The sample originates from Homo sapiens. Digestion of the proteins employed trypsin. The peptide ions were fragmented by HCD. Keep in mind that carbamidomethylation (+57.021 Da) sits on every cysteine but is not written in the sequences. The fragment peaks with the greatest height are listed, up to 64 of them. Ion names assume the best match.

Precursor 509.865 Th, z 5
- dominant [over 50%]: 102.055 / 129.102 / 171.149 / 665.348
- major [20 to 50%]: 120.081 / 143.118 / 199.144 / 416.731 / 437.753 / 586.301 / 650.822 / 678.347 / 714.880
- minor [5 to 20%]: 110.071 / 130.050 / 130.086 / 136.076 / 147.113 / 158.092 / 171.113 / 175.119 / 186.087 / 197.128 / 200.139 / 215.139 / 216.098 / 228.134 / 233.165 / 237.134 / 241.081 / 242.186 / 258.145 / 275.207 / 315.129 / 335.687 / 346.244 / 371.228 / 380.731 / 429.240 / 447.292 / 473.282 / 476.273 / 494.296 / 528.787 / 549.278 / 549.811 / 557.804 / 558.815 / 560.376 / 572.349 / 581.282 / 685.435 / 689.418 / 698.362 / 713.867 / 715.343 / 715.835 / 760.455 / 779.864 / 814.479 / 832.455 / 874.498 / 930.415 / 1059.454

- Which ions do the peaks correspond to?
  m/z 147.113: y1
m/z 275.207: y2
m/z 346.244: y3
m/z 447.292: y4
m/z 560.376: y5
m/z 689.418: y6
m/z 760.455: y7
m/z 380.731: y7(2+)
m/z 874.498: y8
m/z 437.753: y8(2+)
m/z 494.296: y9(2+)
m/z 558.815: y10(2+)
m/z 242.186: b2
m/z 371.228: b3
m/z 528.787: b9(2+)
m/z 586.301: b10(2+)
m/z 650.822: b11(2+)
m/z 715.343: b12(2+)
m/z 779.864: b13(2+)
m/z 129.102: y1-H2O
m/z 130.086: y1-NH3
m/z 429.240: y8-NH3(2+)
m/z 549.811: y10-H2O(2+)
m/z 315.129: internal NAE
m/z 102.055: E immonium

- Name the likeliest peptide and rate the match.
  IKEVTERAEDEEEINAELTAKK - 99%

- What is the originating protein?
  Myosin-2 (MYH2, Q9UKX2), residues 925 to 946; number of other genes with the same peptide: 3.

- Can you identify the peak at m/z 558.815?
  Identity of m/z 558.815: y10(2+) - the last 10 residues (EINAELTAKK), charge 2+.